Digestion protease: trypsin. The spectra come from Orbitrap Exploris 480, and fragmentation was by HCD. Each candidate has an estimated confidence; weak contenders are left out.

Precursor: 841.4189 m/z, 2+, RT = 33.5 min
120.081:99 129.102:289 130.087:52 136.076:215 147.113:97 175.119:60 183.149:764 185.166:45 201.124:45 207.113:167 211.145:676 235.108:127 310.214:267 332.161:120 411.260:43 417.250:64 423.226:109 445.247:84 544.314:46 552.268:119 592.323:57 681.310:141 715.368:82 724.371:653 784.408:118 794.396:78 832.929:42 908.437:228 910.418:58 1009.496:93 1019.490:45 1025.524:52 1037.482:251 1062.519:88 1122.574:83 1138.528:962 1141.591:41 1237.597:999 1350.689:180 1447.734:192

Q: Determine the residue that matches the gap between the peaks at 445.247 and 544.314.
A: Observed 99.067, residue mass 99.068, matched to valine (V).

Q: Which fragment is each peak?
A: 147.113 -> y1+ +K, 423.226 -> y3+ +FE, 552.268 -> y4+ +E, 681.310 -> y5+ +E, 794.396 -> y6+ +L, 908.437 -> y7+ +N, 1037.482 -> y8+ +E, 1138.528 -> y9+ +T, 1237.597 -> y10+ +V, 1350.689 -> y11+ +I, 1447.734 -> y12+ +P, 724.371 -> y12++, 235.108 -> b2+ +YA, 332.161 -> b3+ +P, 445.247 -> b4+ +I, 544.314 -> b5+ +V, 129.102 -> y1-H2O+, 130.087 -> y1-NH3+, 715.368 -> y12-H2O++, 207.113 -> a2+, 417.250 -> a4+, 183.149 -> internal PI-CO, 201.124 -> internal VT, 211.145 -> internal PI, 310.214 -> internal PIV, 411.260 -> internal PIVT, 120.081 -> imm. F, 136.076 -> imm. Y

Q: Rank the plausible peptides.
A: YAPIVTENLEEFEK
Confidence: 0.99

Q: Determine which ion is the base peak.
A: The identity of the m/z 1237.597 peak is y10+: the last 10 residues (VTENLEEFEK), charge 1+.